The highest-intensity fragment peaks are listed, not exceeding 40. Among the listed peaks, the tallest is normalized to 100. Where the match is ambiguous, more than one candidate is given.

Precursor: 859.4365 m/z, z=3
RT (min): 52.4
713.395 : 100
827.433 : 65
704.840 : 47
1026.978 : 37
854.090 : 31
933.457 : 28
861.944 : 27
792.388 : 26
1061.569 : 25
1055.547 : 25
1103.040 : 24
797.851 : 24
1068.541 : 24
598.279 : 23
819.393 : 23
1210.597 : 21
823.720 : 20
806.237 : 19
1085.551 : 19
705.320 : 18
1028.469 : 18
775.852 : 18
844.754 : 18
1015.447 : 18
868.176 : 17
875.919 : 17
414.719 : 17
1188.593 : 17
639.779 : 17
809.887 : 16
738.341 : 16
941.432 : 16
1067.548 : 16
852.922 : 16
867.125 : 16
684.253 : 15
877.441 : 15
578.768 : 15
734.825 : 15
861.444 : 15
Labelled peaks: b12-17^2+ at 639.779; b13^2+ at 704.840; y6 at 713.395; b15-18^2+ at 809.887; y7 at 827.433; y9 at 1055.547; y21^2+ at 1188.593
Likeliest peptide: LSEISESHPNSNLLDLNPQNINK
Match confidence: 0.90
Monoisotopic mass: 2575.2878 Da
Precursor mass error: -0.1 ppm
Bonds covered: 5 of 22
Precursor neutral mass: 2575.288 Da
Cleavage: one end was not made by the enzyme
Residues whose order the peaks leave open: L1-S2, E3-L13, D15-L16, P18-K23

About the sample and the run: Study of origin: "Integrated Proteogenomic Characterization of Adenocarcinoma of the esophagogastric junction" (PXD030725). The sample is from Homo sapiens. Sample conditions: material: esophagogastric junction tissue. The sample was digested using trypsin. Measurements were performed with autoflex as the instrument.